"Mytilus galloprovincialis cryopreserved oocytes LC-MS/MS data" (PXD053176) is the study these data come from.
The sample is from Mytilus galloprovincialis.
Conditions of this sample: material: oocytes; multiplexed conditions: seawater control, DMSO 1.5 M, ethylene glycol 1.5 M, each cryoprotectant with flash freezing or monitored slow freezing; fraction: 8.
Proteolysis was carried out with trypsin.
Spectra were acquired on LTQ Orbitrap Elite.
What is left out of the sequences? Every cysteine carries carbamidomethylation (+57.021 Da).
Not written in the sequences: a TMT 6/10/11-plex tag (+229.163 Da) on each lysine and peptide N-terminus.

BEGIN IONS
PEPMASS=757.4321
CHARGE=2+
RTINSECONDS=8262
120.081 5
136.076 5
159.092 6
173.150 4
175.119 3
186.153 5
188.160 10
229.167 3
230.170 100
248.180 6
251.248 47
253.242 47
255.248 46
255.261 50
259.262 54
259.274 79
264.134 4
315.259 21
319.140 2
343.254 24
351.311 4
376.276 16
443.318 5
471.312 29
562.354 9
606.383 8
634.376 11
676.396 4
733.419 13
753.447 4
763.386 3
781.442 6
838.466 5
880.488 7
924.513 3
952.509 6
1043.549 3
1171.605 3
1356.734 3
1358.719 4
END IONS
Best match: IQYFGNWK 0.99
Modified residues: only the fixed ones
Molecular formula: C68[13C]8H110N14[15N]2O16
Theoretical neutral mass: 1512.8495 Da
Share of listed intensity explained: 44%
Cleavages seen: 7 of 7
Protein match: Neutral ceramidase (MGAL_10B062732, A0A8B6BSA5)
Observed mass: 1512.850 Da
Residues whose order the peaks leave open: none
Peak labels:
* 376.276 = y1
* 562.354 = y2
* 676.396 = y3
* 733.419 = y4
* 880.488 = y5
* 1043.549 = y6
* 1171.605 = y7
* 343.254 = b1
* 471.312 = b2
* 634.376 = b3
* 781.442 = b4
* 838.466 = b5
* 952.509 = b6
* 315.259 = a1
* 443.318 = a2
* 606.383 = a3
* 753.447 = a4
* 924.513 = a6
* 319.140 = internal FGN
* 120.081 = immonium F
* 136.076 = immonium Y
* 159.092 = immonium W
* 230.170 = whole tag